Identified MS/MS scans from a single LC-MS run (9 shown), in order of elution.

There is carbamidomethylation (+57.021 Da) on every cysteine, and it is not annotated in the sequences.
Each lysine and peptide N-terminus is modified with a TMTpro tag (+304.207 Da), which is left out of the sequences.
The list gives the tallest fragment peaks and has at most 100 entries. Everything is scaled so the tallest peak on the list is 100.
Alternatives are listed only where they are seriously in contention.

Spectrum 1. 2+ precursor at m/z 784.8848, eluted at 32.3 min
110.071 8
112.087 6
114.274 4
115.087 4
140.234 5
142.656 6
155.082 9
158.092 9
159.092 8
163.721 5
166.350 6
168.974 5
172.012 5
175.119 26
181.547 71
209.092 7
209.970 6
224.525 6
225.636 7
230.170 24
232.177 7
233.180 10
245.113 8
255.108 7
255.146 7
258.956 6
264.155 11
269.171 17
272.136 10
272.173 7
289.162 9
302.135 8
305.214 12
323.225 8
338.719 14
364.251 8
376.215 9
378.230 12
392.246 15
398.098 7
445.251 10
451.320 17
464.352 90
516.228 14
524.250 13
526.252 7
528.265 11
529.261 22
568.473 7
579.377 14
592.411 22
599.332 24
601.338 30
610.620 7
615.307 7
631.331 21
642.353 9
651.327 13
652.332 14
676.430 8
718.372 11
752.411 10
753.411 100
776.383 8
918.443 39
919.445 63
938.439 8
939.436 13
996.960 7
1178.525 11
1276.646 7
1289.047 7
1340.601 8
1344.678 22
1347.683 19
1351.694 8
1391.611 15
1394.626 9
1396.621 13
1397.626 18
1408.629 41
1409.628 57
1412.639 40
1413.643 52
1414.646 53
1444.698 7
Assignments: {"imm. R-NH3": 112.087, "y1-NH3": 158.092, "imm. W": 159.092, "y1": 175.119, "y2-NH3": 272.136, "y2": 289.162, "whole tag": 305.214, "a1": 364.251, "b1": 392.246, "y4": 445.251, "y5": 631.331, "b4": 651.327, "y8": 918.443, "b7": 938.439}
Candidate: SSGDGTEWGVNR
Match confidence: high
Share of listed intensity explained: 14%

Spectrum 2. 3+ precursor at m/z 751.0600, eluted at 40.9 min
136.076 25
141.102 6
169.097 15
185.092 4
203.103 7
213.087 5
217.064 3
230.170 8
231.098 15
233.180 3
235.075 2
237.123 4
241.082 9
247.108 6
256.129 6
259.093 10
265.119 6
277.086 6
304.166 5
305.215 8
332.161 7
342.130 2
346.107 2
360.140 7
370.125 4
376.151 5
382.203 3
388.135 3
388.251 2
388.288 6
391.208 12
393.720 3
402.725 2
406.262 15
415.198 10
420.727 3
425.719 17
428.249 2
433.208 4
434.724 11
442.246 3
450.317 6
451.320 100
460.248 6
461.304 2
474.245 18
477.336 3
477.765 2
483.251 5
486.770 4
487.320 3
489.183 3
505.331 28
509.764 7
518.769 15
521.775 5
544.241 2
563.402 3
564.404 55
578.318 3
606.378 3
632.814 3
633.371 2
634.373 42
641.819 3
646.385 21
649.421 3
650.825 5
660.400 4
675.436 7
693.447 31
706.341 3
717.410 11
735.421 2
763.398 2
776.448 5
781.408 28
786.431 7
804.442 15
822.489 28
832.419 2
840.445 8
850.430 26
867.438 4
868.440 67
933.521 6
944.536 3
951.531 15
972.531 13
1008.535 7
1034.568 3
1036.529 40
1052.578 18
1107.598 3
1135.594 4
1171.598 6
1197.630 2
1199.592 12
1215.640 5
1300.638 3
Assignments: {"imm. Y": 136.076, "int. PA-CO": 141.102, "int. PA": 169.097, "int. SP": 185.092, "int. TE-CO": 203.103, "int. TE-H2O": 213.087, "int. M(+15.99)S-H2O": 217.064, "int. TE": 231.098, "int. M(+15.99)S": 235.075, "int. YT-CO": 237.123, "int. EE-H2O": 241.082, "int. YT-H2O": 247.108, "int. SPA": 256.129, "int. EE": 259.093, "int. YT": 265.119, "int. EM(+15.99)": 277.086, "whole tag": 305.215, "int. PAY": 332.161, "int. TEE-H2O": 342.130, "int. TEE": 360.140, "int. EEE-H2O": 370.125, "int. VEM(+15.99)": 376.151, "int. EEE": 388.135, "b1": 406.262, "int. PAYT": 433.208, "y1": 451.320, "a2": 477.336, "b2-H2O": 487.320, "int. TEEE": 489.183, "b2": 505.331, "y2": 564.404, "a3": 606.378, "b3": 634.373, "y3-H2O": 675.436, "y3": 693.447, "b4-CH4SO": 717.410, "b4-H2O": 763.398, "b4": 781.408, "b5-CH4SO": 804.442, "y4": 822.489, "a5": 840.445, "b5-H2O": 850.430, "b5": 868.440, "y5-H2O": 933.521, "y5": 951.531, "b7-CH4SO": 972.531, "a7": 1008.535, "y6-H2O": 1034.568, "b7": 1036.529, "y6": 1052.578, "b8-CH4SO": 1135.594, "a8": 1171.598, "y7-H2O": 1197.630, "b8": 1199.592, "y7": 1215.640, "b9": 1300.638}
Candidate: TVEM(+15.99)SPAYTEEELK
Match confidence: very high
Share of listed intensity explained: 76%

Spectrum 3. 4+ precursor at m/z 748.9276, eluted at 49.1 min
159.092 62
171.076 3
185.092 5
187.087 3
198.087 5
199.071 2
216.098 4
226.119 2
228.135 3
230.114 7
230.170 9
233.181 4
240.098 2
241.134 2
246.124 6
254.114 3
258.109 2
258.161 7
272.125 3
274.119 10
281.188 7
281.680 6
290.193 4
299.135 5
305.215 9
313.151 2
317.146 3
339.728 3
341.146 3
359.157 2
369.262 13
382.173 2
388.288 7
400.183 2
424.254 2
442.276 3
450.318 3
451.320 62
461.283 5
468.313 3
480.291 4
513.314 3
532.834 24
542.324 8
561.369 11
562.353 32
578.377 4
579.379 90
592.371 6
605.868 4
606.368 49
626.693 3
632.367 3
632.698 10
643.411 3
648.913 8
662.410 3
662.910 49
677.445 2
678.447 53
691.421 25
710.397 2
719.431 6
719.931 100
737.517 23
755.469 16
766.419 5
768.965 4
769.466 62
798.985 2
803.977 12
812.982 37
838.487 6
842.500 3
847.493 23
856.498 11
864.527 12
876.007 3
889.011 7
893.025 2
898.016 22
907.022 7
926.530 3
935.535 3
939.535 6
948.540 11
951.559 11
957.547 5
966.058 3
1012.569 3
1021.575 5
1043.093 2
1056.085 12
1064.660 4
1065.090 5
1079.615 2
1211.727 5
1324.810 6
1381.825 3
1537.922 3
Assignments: {"imm. W": 159.092, "int. QS-H2O": 198.087, "int. QS": 216.098, "int. VQ": 228.135, "int. TQ": 230.114, "int. SW-CO": 246.124, "int. SW": 274.119, "y2-NH3^2+": 281.680, "y2^2+": 290.193, "int. TQS-H2O": 299.135, "whole tag": 305.215, "int. TQS": 317.146, "y3^2+": 339.728, "b1^2+": 369.262, "y4-NH3^2+": 424.254, "y1": 451.320, "b3^2+": 468.313, "b4^2+": 532.834, "y2-H2O": 561.369, "y2-NH3": 562.353, "y2": 579.379, "b5^2+": 606.368, "b6^2+": 662.910, "y3": 678.447, "b7^2+": 691.421, "b8^2+": 719.931, "b1": 737.517, "b9^2+": 769.466, "b10-H2O^2+": 803.977, "b10^2+": 812.982, "y4-NH3": 847.493, "b11^2+": 856.498, "y4": 864.527, "b12-H2O^2+": 898.016, "b12^2+": 907.022, "b13-H2O^2+": 948.540, "y5": 951.559, "b13^2+": 957.547, "b14-H2O^2+": 1012.569, "b14^2+": 1021.575, "b15-H2O^2+": 1056.085, "b4": 1064.660, "b15^2+": 1065.090, "y6": 1079.615, "b5": 1211.727, "b6": 1324.810, "b7": 1381.825, "b9": 1537.922}
Candidate: KPTEFIGGVSSTTQSWVQK
Match confidence: very high
Share of listed intensity explained: 81%

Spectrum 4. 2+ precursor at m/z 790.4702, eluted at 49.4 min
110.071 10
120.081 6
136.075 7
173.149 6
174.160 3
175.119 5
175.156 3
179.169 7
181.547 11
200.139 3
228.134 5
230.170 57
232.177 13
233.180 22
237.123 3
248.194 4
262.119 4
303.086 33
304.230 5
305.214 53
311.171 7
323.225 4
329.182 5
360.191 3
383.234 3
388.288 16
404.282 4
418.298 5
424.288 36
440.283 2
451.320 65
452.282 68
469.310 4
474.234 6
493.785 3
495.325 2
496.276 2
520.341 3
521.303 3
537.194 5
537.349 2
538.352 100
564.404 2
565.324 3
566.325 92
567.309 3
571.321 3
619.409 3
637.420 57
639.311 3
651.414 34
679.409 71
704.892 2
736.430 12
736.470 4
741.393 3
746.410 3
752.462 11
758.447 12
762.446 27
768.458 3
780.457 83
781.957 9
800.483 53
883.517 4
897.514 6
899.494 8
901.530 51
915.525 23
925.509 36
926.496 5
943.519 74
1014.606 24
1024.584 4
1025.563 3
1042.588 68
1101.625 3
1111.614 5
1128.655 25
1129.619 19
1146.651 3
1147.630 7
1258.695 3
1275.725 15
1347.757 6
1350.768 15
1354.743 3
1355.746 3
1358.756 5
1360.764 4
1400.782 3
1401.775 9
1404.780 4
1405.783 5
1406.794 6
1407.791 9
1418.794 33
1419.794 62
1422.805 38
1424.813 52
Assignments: {"imm. F": 120.081, "imm. Y": 136.075, "int. NL-CO": 200.139, "int. NL": 228.134, "whole tag": 305.214, "int. NLT-H2O": 311.171, "int. NLT": 329.182, "a1": 424.288, "y1": 451.320, "b1": 452.282, "y2-H2O": 520.341, "y2": 538.352, "b2": 566.325, "y3-H2O": 619.409, "y3": 637.420, "a3": 651.414, "b3": 679.409, "a4": 752.462, "b4-H2O": 762.446, "b4": 780.457, "precursor-NH3^2+": 781.957, "y4": 800.483, "y5-H2O": 883.517, "y5": 901.530, "a5": 915.525, "b5-H2O": 925.509, "b5-NH3": 926.496, "b5": 943.519, "y6": 1014.606, "b6-H2O": 1024.584, "b6-NH3": 1025.563, "b6": 1042.588, "a7": 1101.625, "b7-H2O": 1111.614, "y7": 1128.655, "b7": 1129.619}
Candidate: FNLTYVSK
Match confidence: very high
Share of listed intensity explained: 66%

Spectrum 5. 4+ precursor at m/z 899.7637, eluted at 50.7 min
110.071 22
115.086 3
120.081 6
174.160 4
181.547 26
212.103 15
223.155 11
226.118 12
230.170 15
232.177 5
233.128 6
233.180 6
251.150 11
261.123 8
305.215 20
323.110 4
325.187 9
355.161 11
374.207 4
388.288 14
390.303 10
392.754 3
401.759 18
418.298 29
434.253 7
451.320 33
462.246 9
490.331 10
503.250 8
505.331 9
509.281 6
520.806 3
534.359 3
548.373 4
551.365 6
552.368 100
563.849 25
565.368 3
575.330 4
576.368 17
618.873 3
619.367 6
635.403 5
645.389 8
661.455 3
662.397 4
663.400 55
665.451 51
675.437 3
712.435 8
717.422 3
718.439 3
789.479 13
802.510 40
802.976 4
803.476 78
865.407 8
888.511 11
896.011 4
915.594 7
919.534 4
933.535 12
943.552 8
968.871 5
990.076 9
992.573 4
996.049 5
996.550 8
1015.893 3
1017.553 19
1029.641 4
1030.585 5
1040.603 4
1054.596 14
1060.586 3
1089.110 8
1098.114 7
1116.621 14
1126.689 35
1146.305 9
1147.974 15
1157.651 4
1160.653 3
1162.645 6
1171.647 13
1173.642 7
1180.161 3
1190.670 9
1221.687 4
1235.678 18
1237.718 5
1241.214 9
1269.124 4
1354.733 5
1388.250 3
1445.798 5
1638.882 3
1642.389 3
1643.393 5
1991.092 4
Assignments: {"imm. H": 110.071, "imm. F": 120.081, "int. PN": 212.103, "int. LH-CO": 223.155, "int. PQ": 226.118, "int. PY-CO": 233.128, "int. LH": 251.150, "int. PY": 261.123, "whole tag": 305.215, "int. PNL": 325.187, "int. PQE": 355.161, "int. PYL": 374.207, "a1": 390.303, "y4-H2O^2+": 392.754, "y4^2+": 401.759, "b1": 418.298, "y1": 451.320, "int. PNLH": 462.246, "int. GK": 490.331, "int. PYLE": 503.250, "b2": 505.331, "y2-H2O": 534.359, "a3": 548.373, "y2": 552.368, "y7^2+": 563.849, "int. PNLHI": 575.330, "b3": 576.368, "y8-H2O^2+": 618.873, "y8-NH3^2+": 619.367, "a4": 635.403, "b4-H2O": 645.389, "b4": 663.400, "y3": 665.451, "int. EVGK": 718.439, "y4": 802.510, "b10^2+": 803.476, "b6": 888.511, "y5": 915.594, "b12^2+": 933.535, "int. PQEVGK": 943.552, "b13^2+": 990.076, "y14^2+": 996.049, "y14^2+ 13C": 996.550, "b7": 1017.553, "y6": 1029.641, "b14^2+": 1054.596, "b15-H2O^2+": 1089.110, "b15^2+": 1098.114, "b8": 1116.621, "y7": 1126.689, "b16-H2O^2+": 1162.645, "b16^2+": 1171.647, "b9": 1173.642, "b17^2+": 1235.678, "y8-NH3": 1237.718, "y14": 1991.092}
Candidate: LSASPQEVGKPYLESFQPNLHITK
Match confidence: very high
Share of listed intensity explained: 77%

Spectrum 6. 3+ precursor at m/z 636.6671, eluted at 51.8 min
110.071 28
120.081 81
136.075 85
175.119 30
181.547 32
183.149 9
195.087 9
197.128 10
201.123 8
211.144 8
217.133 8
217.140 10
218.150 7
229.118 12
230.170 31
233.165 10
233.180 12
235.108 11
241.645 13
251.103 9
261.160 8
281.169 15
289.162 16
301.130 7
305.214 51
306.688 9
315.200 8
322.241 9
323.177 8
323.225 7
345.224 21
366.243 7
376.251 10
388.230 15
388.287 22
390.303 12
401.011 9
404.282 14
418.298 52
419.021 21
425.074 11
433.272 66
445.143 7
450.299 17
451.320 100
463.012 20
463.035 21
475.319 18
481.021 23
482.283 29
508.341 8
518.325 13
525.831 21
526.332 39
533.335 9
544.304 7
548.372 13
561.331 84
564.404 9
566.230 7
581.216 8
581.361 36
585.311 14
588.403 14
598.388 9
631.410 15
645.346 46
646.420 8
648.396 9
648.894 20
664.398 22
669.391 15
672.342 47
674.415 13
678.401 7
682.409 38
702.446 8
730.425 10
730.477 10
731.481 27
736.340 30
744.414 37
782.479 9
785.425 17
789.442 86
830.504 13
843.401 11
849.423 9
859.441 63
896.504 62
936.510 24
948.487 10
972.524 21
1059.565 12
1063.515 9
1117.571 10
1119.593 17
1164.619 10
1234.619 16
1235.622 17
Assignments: {"imm. Y": 136.075, "y1": 175.119, "y3": 289.162, "whole tag": 305.214, "y4": 388.230, "a1": 390.303, "b1": 418.298, "b2": 581.361, "y6-CH4SO": 585.311, "b3-H2O": 664.398, "y7-CH4SO": 672.342, "b3": 682.409, "y7": 736.340, "y8-CH4SO": 785.425, "y8": 849.423, "b5": 896.504, "y9-CH4SO": 948.487, "b6": 1059.565, "y10-CH4SO": 1063.515}
Candidate: LYTVDYLSNM(+15.99)VGGR
Match confidence: very high
Share of listed intensity explained: 27%
Another precursor seems to contribute: VALNQIGQISMK (3+, m/z 637.38): y1 451.320, b2 475.319, b3 588.403, y3 669.391, b4 702.446, y4 782.479, b5 830.504

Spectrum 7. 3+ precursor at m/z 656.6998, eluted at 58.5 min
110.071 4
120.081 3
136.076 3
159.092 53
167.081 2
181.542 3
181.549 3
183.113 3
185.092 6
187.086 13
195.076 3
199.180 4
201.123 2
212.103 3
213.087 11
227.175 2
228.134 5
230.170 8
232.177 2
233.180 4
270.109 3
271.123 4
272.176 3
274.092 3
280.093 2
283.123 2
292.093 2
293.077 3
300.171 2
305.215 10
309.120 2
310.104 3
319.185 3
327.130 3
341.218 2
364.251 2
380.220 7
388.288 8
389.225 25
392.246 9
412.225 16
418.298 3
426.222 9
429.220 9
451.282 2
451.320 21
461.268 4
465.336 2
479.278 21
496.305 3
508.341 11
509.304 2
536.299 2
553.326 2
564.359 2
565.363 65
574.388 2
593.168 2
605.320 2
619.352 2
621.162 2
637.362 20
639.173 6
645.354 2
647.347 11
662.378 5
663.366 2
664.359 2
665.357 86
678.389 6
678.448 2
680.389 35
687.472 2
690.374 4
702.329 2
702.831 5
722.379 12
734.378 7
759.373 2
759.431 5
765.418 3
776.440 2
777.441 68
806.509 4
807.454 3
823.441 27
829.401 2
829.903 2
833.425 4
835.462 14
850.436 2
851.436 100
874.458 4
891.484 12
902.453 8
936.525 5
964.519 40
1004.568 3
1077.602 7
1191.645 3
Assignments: {"imm. W": 159.092, "int. PD-CO": 185.092, "int. II-CO": 199.180, "int. NP": 212.103, "int. PD": 213.087, "int. II": 227.175, "int. IN": 228.134, "int. PDG": 270.109, "int. WI-CO": 272.176, "int. WI": 300.171, "whole tag": 305.215, "int. NPD": 327.130, "int. IIN": 341.218, "a1": 364.251, "y5-H2O^2+": 380.220, "y5^2+": 389.225, "b1": 392.246, "a2": 451.282, "y1": 451.320, "b2-H2O": 461.268, "b2": 479.278, "y2": 508.341, "y3": 565.363, "a3": 637.362, "b3-H2O": 647.347, "y4-H2O": 662.378, "y4-NH3": 663.366, "b3": 665.357, "y4": 680.389, "y5-H2O": 759.431, "y5": 777.441, "a4": 823.441, "b4-H2O": 833.425, "b4": 851.436, "y6-NH3": 874.458, "y6": 891.484, "a5": 936.525, "b5": 964.519, "y7": 1004.568, "b6": 1077.602, "b7": 1191.645}
Candidate: SSWWIINPDGGK
Match confidence: very high
Share of listed intensity explained: 75%

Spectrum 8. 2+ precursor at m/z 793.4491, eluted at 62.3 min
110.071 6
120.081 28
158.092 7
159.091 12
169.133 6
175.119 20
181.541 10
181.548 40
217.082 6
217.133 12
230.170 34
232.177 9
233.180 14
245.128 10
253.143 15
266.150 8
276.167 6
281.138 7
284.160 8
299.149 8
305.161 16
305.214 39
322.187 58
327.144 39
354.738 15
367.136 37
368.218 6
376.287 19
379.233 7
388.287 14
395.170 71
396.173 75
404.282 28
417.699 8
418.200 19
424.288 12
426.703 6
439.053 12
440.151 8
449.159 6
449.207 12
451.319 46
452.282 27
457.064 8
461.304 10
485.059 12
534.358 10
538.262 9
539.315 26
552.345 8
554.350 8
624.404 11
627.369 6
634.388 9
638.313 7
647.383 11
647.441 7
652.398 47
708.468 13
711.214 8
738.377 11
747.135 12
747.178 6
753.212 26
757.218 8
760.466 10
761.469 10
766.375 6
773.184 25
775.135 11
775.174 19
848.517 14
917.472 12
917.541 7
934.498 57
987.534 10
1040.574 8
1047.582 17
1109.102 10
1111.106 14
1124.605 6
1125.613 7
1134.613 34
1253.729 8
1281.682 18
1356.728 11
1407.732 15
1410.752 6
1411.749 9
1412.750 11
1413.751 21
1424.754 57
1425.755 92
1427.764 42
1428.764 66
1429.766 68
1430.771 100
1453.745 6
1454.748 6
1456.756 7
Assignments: {"imm. F": 120.081, "y1-NH3": 158.092, "y1": 175.119, "int. PVS-H2O": 266.150, "int. PVS": 284.160, "y2-NH3": 305.161, "whole tag": 305.214, "y2": 322.187, "a1": 424.288, "b1": 452.282, "y4": 538.262, "b2": 539.315, "a3": 624.404, "b3-H2O": 634.388, "b3": 652.398, "y6": 738.377, "b5": 848.517, "y8-NH3": 917.472, "b6-H2O": 917.541, "y8": 934.498, "y9": 1047.582, "y10": 1134.613}
Candidate: FSLPVSLSEFR
Match confidence: very high
Share of listed intensity explained: 25%

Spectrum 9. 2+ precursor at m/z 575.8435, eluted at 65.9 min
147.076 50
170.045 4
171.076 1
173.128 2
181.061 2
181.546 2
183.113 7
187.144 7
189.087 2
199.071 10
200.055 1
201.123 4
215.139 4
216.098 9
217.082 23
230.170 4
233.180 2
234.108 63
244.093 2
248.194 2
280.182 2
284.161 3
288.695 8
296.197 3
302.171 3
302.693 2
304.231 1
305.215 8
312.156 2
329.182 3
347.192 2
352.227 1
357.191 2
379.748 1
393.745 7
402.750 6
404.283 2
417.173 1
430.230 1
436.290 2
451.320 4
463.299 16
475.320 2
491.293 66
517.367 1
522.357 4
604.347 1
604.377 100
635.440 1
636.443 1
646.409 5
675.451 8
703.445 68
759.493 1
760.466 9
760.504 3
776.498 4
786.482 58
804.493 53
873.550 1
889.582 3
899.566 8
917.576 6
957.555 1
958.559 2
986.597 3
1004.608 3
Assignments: {"y1": 147.076, "int. VT-CO": 173.128, "int. VT-H2O": 183.113, "int. TL-CO": 187.144, "int. VT": 201.123, "int. TL": 215.139, "y2-H2O": 216.098, "y2-NH3": 217.082, "y2": 234.108, "int. TLS-H2O": 284.161, "int. TLS": 302.171, "whole tag": 305.215, "y3-H2O": 329.182, "y3": 347.192, "y4-H2O": 430.230, "a1": 463.299, "b1": 491.293, "b2": 604.377, "a3": 675.451, "b3": 703.445, "a4": 776.498, "b4-H2O": 786.482, "b4": 804.493, "a5": 889.582, "b5-H2O": 899.566, "b5": 917.576, "b6-H2O": 986.597, "b6": 1004.608}
Candidate: WLVTLSQ
Match confidence: very high
Share of listed intensity explained: 84%

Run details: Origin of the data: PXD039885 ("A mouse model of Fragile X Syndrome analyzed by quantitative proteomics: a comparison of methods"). The analysed material came from Mus musculus. Experimental condition: material: cerebellum; tmt mix: wild type and Fmr1 knockout. Protein cleavage by trypsin. Recorded with HCD fragmentation (instrument: Orbitrap Eclipse).